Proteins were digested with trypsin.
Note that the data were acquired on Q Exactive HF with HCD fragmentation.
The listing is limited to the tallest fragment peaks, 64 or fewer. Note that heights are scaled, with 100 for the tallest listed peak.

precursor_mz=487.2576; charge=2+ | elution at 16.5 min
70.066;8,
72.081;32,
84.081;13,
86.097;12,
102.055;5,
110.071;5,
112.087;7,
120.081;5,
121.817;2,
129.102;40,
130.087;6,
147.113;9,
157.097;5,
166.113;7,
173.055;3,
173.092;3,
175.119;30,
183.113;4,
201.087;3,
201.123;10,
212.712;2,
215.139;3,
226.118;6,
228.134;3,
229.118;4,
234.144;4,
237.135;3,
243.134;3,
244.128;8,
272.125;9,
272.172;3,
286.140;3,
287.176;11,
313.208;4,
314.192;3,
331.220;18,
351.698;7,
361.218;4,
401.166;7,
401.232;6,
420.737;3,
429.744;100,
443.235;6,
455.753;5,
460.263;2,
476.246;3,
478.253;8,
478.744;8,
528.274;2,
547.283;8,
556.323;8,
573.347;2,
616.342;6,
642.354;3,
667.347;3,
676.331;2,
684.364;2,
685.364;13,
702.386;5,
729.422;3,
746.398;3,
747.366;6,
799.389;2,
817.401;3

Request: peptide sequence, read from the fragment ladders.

Taking the precursor at m/z 487.2576 with its charge of 2+, we get a neutral mass of 972.501 Da.

Reading the y ions from the C-terminus, with water plus a proton (19.018) as the start:
y1 175.119: +156.101 = R
y2 331.220: +156.101 = R
y3 460.263: +129.043 = E
y4 573.347: +113.084 = L/I
y5 702.386: +129.039 = E
From: last y ion; to: whole peptide (MH+); difference: 271.12 = a mass that would fit D + R

b-ion series, N-terminus onward, starting at 1.007 (a proton):
b2 173.055: +172.048 = a mass that would fit D + G
b3 272.125: +99.070 = V
b4 401.166: +129.041 = E
b(n) 799.389: +398.223 = residues left unassigned
Subtract the last b ion from the whole peptide (MH+, less water): 156.11 = R

Sequence with mass gaps: {172.048}VELERR. L is written for L/I.

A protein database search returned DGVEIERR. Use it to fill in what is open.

The gap of 172.048 is DG, calculated 172.048.
Calculated mass 972.499 Da; observed 972.501 Da.

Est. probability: 99%
Peak labels:
175.119	y1
331.220	y2
460.263	y3
573.347	y4
287.176	y4²⁺
702.386	y5
351.698	y5²⁺
401.232	y6²⁺
429.744	y7²⁺
173.055	b2
272.125	b3
401.166	b4
799.389	b7
313.208	y2-H2O
314.192	y2-NH3
443.235	y3-NH3
556.323	y4-NH3
685.364	y5-NH3
420.737	y7-H2O²⁺
244.128	a3
478.253	precursor-H2O²⁺
478.744	precursor-NH3²⁺
129.102	int GV-CO
157.097	int GV
201.123	int VE-CO
215.139	int EI-CO
229.118	int VE
243.134	int EI
286.140	int GVE
528.274	int EIER
72.081	imm. V
86.097	imm. L/I
102.055	imm. E
112.087	imm. R-NH3